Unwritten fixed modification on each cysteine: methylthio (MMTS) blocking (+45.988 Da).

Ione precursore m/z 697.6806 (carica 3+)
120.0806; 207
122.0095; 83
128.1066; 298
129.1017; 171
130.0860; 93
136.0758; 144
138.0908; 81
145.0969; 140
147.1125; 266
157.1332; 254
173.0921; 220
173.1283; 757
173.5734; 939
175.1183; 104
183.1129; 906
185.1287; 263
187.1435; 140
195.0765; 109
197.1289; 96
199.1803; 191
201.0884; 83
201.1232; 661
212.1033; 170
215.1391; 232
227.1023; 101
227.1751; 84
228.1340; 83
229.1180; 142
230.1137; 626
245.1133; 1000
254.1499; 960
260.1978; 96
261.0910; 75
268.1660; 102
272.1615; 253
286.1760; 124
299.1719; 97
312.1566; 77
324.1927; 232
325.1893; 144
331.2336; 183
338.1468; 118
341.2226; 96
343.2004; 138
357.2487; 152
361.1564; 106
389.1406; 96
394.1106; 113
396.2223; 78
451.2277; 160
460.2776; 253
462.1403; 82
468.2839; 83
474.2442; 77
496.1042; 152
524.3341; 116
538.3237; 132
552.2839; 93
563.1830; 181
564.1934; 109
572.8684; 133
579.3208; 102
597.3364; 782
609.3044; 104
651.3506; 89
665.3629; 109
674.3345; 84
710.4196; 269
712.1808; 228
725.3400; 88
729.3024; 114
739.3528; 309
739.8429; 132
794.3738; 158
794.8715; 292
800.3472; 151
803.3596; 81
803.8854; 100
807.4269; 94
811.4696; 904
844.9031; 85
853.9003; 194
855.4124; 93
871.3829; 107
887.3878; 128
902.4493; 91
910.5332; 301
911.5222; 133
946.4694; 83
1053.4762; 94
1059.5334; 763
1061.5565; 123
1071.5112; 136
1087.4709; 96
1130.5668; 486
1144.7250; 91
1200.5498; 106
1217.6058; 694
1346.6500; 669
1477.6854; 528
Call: VTALTQMESACVTIHEALK (99%)
PTMs: only the fixed ones
Formula: C88H151N23O29S3
Precursor error: -0.5 ppm
Explained intensity: 65%
Bonds covered: 16 of 18
Species: Mus musculus
Order not fixed by the main ion series: V1-T2, T5-Q6
Fragment assignments: 147.11 -> y(1), 260.20 -> y(2), 331.23 -> y(3), 460.28 -> y(4), 597.34 -> y(5), 299.17 -> y(5)^2+, 710.42 -> y(6), 811.47 -> y(7), 910.53 -> y(8), 1059.53 -> y(9), 1130.57 -> y(10), 1217.61 -> y(11), 609.30 -> y(11)^2+, 1346.65 -> y(12), 1477.69 -> y(13), 739.35 -> y(13)^2+, 853.90 -> y(15)^2+, 201.12 -> b(2), 272.16 -> b(3), 129.10 -> y(1)-H2O, 130.09 -> y(1)-NH3, 579.32 -> y(5)-H2O, 794.37 -> y(14)-H2O^2+, 794.87 -> y(14)-NH3^2+, 844.90 -> y(15)-H2O^2+, 183.11 -> b(2)-H2O, 254.15 -> b(3)-H2O, 468.28 -> b(5)-H2O, 173.13 -> a(2), 145.10 -> TA-CO internal, 157.13 -> AL-CO internal, 173.09 -> TA internal, 185.13 -> AL internal, 187.14 -> LT-CO internal, 197.13 -> LT-H2O internal, 201.09 -> EA internal, 212.10 -> TQ-H2O internal, 215.14 -> LT internal, 230.11 -> TQ internal, 261.09 -> ME internal, 268.17 -> TAL-H2O internal, 286.18 -> TAL internal, 325.19 -> LTQ-H2O internal, 338.15 -> HEA internal, 343.20 -> LTQ internal, 361.16 -> TQM internal, 451.23 -> IHEA internal

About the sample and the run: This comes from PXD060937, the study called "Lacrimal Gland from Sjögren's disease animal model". Taxon: Mus musculus. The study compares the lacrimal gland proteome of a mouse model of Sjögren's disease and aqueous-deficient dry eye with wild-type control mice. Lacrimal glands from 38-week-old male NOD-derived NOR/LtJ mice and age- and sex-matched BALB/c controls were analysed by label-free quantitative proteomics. Recorded for this sample: material: lacrimal gland; strain: BALB/c; health: healthy control; time: 38 weeks of age; extract: urea lysate, S-Trap tryptic digest. The digest was prepared with trypsin. Fragmentation: HCD; instrument: Orbitrap Fusion ETD.